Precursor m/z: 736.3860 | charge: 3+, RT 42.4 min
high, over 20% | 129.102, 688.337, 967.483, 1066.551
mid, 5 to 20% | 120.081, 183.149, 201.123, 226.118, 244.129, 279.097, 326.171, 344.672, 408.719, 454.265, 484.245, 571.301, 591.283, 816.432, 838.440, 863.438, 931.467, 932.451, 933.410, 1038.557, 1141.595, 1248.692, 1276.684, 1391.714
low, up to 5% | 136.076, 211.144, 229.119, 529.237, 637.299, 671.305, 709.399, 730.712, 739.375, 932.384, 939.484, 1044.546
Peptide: EENRPLVEVPLDKPGSSQGR [0.99]
Monoisotopic mass: 2206.1342 Da
Mass error: +0.9 ppm
Intensity explained: 84%
Protein's organism: Homo sapiens
What each peak is:
- 183.149: internal PL-CO
- 201.123: internal VE-CO
- 211.144: internal PL
- 229.119: internal VE
- 244.129: internal DK
- 326.171: internal EVP
- 344.672: y7^2
- 408.719: y8^2
- 454.265: internal PLDK
- 484.245: b8^2
- 529.237: b4
- 571.301: y11^2
- 591.283: y6
- 671.305: y7-NH3
- 688.337: y7
- 730.712: precursor-NH3^3
- 739.375: b6
- 816.432: y8
- 838.440: b7
- 931.467: y9
- 939.484: a8
- 967.483: b8
- 1038.557: a9
- 1044.546: y10
- 1066.551: b9
- 1141.595: y11
- 1248.692: a11
- 1276.684: b11
- 1391.714: b12

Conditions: Source species: Homo sapiens. Sample conditions: clinical group: histologically normal; time: adult; material: B cells; extract: basic reversed-phase peptide fractionation; method: basic reversed-phase fractionation, LTQ Orbitrap Elite; fraction: 03. The digest was prepared with trypsin. MS2 fragmentation method: HCD.